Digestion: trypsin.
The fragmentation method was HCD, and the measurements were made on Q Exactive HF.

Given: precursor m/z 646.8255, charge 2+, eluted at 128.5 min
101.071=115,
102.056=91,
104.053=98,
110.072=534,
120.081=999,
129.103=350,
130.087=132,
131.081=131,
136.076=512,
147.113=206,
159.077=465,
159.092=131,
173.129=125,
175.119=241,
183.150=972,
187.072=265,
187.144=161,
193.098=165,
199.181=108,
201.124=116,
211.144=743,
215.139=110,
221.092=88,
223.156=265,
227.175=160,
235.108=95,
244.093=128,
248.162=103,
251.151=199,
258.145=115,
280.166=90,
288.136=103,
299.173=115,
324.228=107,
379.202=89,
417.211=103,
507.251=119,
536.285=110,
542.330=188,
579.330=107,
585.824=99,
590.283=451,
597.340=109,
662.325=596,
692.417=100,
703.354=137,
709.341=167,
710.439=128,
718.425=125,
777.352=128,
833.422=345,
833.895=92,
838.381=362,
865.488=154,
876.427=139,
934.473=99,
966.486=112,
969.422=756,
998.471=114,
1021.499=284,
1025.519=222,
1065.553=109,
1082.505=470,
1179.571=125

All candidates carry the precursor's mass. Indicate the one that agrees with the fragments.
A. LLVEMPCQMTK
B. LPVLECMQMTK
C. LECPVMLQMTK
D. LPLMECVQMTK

Final answer: D, LPLMECVQMTK. The b and y ion matches total 7 for A, 8 for B, 6 for C and 10 for D.

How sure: high
Peak identities: imm(Q) = 101.071 | imm(E) = 102.056 | imm(M) = 104.053 | y1-H2O = 129.103 | y1-NH3 = 130.087 | y1 = 147.113 | a2 = 183.150 | b2 = 211.144 | y2 = 248.162 | b3 = 324.228 | y3 = 379.202 | y10++ = 590.283 | y6 = 709.341 | y7 = 838.381 | y8 = 969.422 | y9 = 1082.505